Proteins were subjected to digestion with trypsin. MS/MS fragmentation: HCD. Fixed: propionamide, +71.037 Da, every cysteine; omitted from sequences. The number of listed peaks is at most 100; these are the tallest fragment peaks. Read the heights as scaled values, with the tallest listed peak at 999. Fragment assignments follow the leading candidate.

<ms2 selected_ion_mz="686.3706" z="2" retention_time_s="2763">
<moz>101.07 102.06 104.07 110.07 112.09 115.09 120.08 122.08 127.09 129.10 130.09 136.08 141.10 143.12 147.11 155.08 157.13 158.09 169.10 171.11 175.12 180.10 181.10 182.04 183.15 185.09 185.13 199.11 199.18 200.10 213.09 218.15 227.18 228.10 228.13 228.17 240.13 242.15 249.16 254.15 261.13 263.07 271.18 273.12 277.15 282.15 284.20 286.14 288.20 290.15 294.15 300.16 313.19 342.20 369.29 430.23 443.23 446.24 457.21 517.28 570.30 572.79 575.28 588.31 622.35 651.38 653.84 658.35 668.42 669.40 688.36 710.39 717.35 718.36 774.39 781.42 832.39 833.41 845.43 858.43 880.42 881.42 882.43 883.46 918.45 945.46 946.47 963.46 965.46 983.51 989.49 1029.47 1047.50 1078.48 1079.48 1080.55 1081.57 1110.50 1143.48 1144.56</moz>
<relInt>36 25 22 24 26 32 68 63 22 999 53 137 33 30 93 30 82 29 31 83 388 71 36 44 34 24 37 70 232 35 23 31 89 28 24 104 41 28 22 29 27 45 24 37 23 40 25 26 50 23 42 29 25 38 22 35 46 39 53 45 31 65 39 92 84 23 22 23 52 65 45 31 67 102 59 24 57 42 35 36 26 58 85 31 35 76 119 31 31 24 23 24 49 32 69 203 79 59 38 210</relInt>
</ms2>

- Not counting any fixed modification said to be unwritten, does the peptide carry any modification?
  Yes. What should be reported: oxidation on M11.

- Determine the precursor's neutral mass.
  The value is 1370.727 Da, the product of (m/z − 1.00728) and 2.

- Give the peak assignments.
  m/z 129.10: y1-H2O
m/z 1144.56: y10
m/z 136.08: imm(Y)
m/z 946.47: y8
m/z 228.17: b2
m/z 147.11: y1
m/z 120.08: imm(F)
m/z 717.35: y5
m/z 572.79: y10^2
m/z 774.39: y6
m/z 457.21: y3
m/z 130.09: y1-NH3
m/z 1047.50: y9
m/z 294.15: y2
m/z 845.43: y7
m/z 570.30: y4
m/z 710.39: y6-CH4SO
m/z 781.42: y7-CH4SO

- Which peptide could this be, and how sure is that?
  VKPTTAGFIYM(ox)K (0.99)

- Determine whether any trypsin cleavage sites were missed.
  There are none.

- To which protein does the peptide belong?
  RRM domain-containing protein (PANT1444_LOCUS18097, A0A7S0HYH2, Phaeocystis antarctica), residues 357 to 368.

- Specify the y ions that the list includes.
  y1, y2, y3, y4, y5, y6, y7, y8, y9 and y10.